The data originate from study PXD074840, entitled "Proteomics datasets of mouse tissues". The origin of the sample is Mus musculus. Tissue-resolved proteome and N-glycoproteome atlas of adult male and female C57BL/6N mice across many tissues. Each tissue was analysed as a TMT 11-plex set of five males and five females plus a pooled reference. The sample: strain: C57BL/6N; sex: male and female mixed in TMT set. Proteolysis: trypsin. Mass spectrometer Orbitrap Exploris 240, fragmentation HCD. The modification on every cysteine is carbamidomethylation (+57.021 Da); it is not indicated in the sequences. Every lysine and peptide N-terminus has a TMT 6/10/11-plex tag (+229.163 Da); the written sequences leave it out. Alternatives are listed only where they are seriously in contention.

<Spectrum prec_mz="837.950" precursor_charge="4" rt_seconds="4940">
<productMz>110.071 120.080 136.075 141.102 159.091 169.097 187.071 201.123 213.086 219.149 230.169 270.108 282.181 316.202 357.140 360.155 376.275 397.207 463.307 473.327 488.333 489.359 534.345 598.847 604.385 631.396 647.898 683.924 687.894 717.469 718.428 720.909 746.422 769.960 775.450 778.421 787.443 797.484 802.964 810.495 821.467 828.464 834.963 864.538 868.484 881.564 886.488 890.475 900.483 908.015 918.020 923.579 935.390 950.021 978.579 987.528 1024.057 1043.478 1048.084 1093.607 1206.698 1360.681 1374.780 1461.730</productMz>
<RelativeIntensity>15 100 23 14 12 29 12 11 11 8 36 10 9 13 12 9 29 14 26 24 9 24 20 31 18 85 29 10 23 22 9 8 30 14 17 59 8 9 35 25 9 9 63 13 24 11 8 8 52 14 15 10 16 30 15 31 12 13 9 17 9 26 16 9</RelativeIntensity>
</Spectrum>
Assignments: 120.080 is imm. F, 141.102 is int(PA-CO), 169.097 is int(PA), 201.123 is int(VT), 213.086 is int(PD), 230.169 is cleaved tag, 270.108 is int(PDG), 316.202 is y_4++, 357.140 is int(PDGS), 360.155 is int(PFD), 376.275 is y_1+, 463.307 is y_2+, 534.345 is y_3+, 598.847 is b_6++, 631.396 is y_4+, 718.428 is y_5+, 720.909 is b_8++, 775.450 is y_6+, 778.421 is b_9++, 834.963 is b_10++, 864.538 is b_3-NH3+, 881.564 is b_3+, 890.475 is y_7+, 900.483 is b_11++, 950.021 is b_12++, 987.528 is y_8+
Peptide call: FFKPAM[+15.9949]PFDLMVFVTNPDGSPASK selected as M+2
Estimated probability: 60%
Other candidates: FFKPAM[+15.9949]PFDLMVFVTN[+0.9840]PDGSPASK selected as M+1 25%; FFKP[+15.9949]AMPFDLMVFVTNPDGSPASK selected as M+2 10%
From protein: Complement C3 (C3, P01027) | Organism: Mus musculus | Neutral mass: 3347.771 Da (M+2 peak)